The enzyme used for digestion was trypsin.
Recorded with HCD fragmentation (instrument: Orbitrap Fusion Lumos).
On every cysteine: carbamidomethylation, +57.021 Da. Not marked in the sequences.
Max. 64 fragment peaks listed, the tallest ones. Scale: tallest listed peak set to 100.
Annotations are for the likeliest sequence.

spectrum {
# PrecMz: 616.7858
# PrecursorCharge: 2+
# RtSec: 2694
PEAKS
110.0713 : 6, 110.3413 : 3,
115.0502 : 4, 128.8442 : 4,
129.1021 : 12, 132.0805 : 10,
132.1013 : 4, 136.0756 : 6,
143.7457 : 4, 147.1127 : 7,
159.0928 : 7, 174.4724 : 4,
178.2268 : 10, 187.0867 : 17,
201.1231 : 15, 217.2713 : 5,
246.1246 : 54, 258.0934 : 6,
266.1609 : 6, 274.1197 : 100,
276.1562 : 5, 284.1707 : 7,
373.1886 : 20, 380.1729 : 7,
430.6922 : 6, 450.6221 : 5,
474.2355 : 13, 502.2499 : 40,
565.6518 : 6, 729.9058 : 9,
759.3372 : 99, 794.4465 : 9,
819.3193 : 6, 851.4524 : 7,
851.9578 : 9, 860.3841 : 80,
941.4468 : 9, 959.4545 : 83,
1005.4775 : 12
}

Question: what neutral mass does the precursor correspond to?
Taking the proton mass 1.00728 off the m/z and then multiplying by 2 gives 1231.557 Da.

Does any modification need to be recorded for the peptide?
Negative.

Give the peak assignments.
129.1021 (y1-18); 147.1127 (y1); 159.0928 (imm. W); 201.1231 (int(VT)); 246.1246 (a2); 258.0934 (int(PC)); 274.1197 (b2); 276.1562 (y2); 373.1886 (b3); 380.1729 (y6^2); 430.6922 (y7^2); 474.2355 (b4); 502.2499 (y4); 759.3372 (y6); 860.3841 (y7); 941.4468 (y8-18); 959.4545 (y8)

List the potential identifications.
#1 SWVTPCPEEK	near certain

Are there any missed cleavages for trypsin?
None.

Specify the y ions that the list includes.
y1, y2, y4, y6, y7 and y8.

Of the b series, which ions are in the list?
b2, b3 and b4.